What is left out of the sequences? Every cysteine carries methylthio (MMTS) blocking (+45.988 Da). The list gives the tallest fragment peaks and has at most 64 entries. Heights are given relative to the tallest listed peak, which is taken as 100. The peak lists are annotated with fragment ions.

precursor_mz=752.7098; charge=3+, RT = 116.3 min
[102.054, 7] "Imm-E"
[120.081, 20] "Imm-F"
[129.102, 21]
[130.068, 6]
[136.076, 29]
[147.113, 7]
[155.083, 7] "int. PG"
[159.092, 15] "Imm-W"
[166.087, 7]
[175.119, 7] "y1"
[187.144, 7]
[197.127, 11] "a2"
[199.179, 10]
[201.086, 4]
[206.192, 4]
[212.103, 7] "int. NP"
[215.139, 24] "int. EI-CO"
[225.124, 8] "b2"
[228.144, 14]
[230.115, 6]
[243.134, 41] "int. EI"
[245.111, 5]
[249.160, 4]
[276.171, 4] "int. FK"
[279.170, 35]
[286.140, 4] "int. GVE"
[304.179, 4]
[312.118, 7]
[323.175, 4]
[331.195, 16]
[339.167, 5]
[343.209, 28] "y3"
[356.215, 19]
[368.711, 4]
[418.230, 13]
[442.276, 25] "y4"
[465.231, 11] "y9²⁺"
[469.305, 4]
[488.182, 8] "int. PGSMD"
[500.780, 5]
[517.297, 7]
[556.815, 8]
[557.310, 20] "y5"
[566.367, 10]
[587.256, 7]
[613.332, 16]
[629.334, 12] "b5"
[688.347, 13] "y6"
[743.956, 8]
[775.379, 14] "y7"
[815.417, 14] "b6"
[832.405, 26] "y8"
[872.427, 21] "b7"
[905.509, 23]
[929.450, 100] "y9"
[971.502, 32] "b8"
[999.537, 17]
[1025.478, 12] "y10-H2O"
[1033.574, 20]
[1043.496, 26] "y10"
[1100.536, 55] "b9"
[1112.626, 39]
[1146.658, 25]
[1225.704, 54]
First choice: (pyro)-QIFKEWGVEINPGSMDVPAR - very strong
PTMs: cyclisation to pyroglutamate on the N-terminus | Formula: C102H154N26O30S | Monoisotopic mass: 2255.1045 Da | Precursor error: +1.4 ppm | Explained intensity: 55% | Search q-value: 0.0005

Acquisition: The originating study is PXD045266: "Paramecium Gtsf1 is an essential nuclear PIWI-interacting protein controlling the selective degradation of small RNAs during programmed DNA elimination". The sample was prepared from Paramecium triaurelia. Digestion: trypsin. MS instrument: LTQ Orbitrap Elite.